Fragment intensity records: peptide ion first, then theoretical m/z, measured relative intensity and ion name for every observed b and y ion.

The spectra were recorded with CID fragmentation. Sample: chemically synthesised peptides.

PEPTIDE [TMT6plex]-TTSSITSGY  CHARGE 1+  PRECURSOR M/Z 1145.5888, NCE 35
[331.218,0.040] "b1"; [432.266,0.120] "b2"; [519.298,0.240] "b3"; [606.330,0.830] "b4"; [719.414,1.000] "b5"; [815.378,0.020] "y8"; [820.461,0.950] "b6"; [907.493,0.660] "b7";
[964.515,0.580] "b8"

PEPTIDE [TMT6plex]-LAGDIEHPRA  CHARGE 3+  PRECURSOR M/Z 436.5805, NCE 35
[240.638,0.270] "y4(2+)"; [246.156,0.020] "y2"; [305.159,0.040] "y5(2+)"; [343.209,0.870] "y3"; [361.701,0.640] "y6(2+)"; [414.291,0.060] "b2"; [419.214,0.030] "y7(2+)"; [471.313,0.050] "b3";
[480.268,0.600] "y4"; [483.266,0.490] "b7(2+)"; [586.340,1.000] "b4"; [609.310,0.270] "y5"; [609.843,0.080] "b9(2+)"; [699.424,0.260] "b5"; [722.394,0.010] "y6"; [828.466,0.310] "b6"

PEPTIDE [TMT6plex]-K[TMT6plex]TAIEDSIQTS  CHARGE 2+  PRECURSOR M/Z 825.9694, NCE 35
[335.156,0.010] "y3"; [501.323,0.070] "b5(2+)"; [558.837,0.450] "b6(2+)"; [587.428,0.030] "b1"; [602.353,0.290] "b7(2+)"; [650.299,0.140] "y6"; [658.895,0.230] "b8(2+)"; [688.476,0.010] "b2";
[722.924,1.000] "b9(2+)"; [759.513,0.070] "b3"; [773.448,0.300] "b10(2+)"; [872.597,0.050] "b4"; [1001.640,0.040] "b5"; [1116.667,0.070] "b6"; [1203.698,0.050] "b7"; [1316.783,0.140] "b8"

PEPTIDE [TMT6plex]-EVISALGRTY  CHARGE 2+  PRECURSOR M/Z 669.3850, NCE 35
[283.129,0.091] "y2"; [359.213,0.493] "b1"; [439.230,0.013] "y3"; [458.281,0.468] "b2"; [496.251,0.104] "y4"; [528.324,1.000] "b8(2+)"; [571.365,0.377] "b3"; [578.848,0.312] "b9(2+)";
[609.336,0.117] "y5"; [658.397,0.169] "b4"; [680.373,0.104] "y6"; [729.434,0.416] "b5"; [767.405,0.428] "y7"; [842.518,0.390] "b6"; [880.489,0.520] "y8"; [899.540,0.169] "b7";
[979.557,0.520] "y9"

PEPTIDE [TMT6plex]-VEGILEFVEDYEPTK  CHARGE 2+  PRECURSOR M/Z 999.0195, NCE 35
[329.239,0.060] "b1"; [345.213,0.500] "y3"; [458.281,0.180] "b2"; [474.256,0.060] "y4"; [515.303,0.120] "b3"; [628.387,0.290] "b4"; [637.319,0.420] "y5"; [741.471,0.270] "b5";
[752.346,0.170] "y6"; [770.383,0.010] "y13(2+)"; [834.904,0.010] "y14(2+)"; [870.513,0.590] "b6"; [881.389,0.120] "y7"; [980.457,0.130] "y8"; [1017.582,0.370] "b7"; [1116.650,0.330] "b8";
[1127.526,0.170] "y9"; [1245.693,0.280] "b9"; [1256.568,0.100] "y10"; [1360.720,0.910] "b10"; [1369.652,0.160] "y11"; [1482.736,0.030] "y12"; [1523.783,0.240] "b11"; [1539.758,0.150] "y13";
[1652.826,1.000] "b12"; [1668.800,0.120] "y14"; [1850.926,0.030] "b14"

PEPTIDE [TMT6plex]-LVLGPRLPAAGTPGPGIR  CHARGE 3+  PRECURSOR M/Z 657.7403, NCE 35
[298.679,0.034] "y6(2+)"; [343.254,0.328] "b1"; [433.295,1.000] "b6(2+)"; [442.277,0.448] "y4"; [489.837,0.086] "b7(2+)"; [497.277,0.052] "y11(2+)"; [499.299,0.069] "y5"; [538.363,0.034] "b8(2+)";
[553.819,0.052] "y12(2+)"; [555.407,0.414] "b3"; [573.882,0.138] "b9(2+)"; [596.352,0.500] "y6"; [609.400,0.172] "b10(2+)"; [612.428,0.345] "b4"; [631.870,0.052] "y13(2+)"; [637.911,0.138] "b11(2+)";
[680.396,0.207] "y14(2+)"; [688.435,0.362] "b12(2+)"; [697.399,0.052] "y7"; [708.907,0.207] "y15(2+)"; [709.481,0.259] "b5"; [736.961,0.052] "b13(2+)"; [754.421,0.241] "y8"; [765.449,0.604] "y16(2+)";
[813.998,0.017] "b15(2+)"; [814.983,0.483] "y17(2+)"; [825.458,0.293] "y9"; [842.509,0.552] "b16(2+)"; [865.582,0.034] "b6"; [896.495,0.121] "y10"; [899.051,0.259] "b17(2+)"; [993.548,0.724] "y11";
[1106.632,0.224] "y12"; [1146.756,0.017] "b9"; [1217.793,0.017] "b10"; [1375.862,0.069] "b12"